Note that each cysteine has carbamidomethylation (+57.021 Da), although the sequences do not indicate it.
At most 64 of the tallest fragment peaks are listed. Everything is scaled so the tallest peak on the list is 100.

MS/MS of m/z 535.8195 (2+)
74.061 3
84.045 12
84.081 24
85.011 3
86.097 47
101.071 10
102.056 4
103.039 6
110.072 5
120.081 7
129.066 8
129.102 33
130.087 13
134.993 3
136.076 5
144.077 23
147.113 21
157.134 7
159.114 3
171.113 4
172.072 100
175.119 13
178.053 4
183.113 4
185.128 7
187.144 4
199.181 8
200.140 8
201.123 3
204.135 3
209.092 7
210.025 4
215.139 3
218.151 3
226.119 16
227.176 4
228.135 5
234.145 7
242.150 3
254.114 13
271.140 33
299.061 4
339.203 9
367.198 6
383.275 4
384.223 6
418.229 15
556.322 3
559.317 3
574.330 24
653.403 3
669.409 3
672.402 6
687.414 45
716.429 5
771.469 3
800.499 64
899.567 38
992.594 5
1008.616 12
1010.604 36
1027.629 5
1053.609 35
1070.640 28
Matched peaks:
ion	m/z
y1	147.113
y2	234.145
y4	418.229
y5	574.330
y6	687.414
y7	800.499
y8	899.567
b1	172.072
b2	271.140
b3	384.223
b5	653.403
y1-H2O	129.102
y1-NH3	130.087
y5-H2O	556.322
y6-H2O	669.409
b2-NH3	254.114
b3-NH3	367.198
a1	144.077
LI-CO internal	199.181
LI internal	227.176
LIR internal	383.275
immonium Q-NH3	84.045
immonium K-NH3	84.081
immonium L/I	86.097
immonium Q	101.071
Best hit: (carb)-QVLIRPSSK
Posterior probability: 0.45
Other candidates: (carb)-QVLLRPSSK (0.45)

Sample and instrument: The study's record names Chlamydomonas reinhardtii and Saccharomyces cerevisiae. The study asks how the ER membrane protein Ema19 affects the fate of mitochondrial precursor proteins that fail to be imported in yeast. Sample conditions: material: cell lysate; medium: full medium with 2% glucose; extract: GFP-Trap co-immunoprecipitation, on-bead tryptic digest. Proteins were digested with trypsin. Instrument for these spectra: Q Exactive HF. Note that fragments of known charge are reported as if singly charged.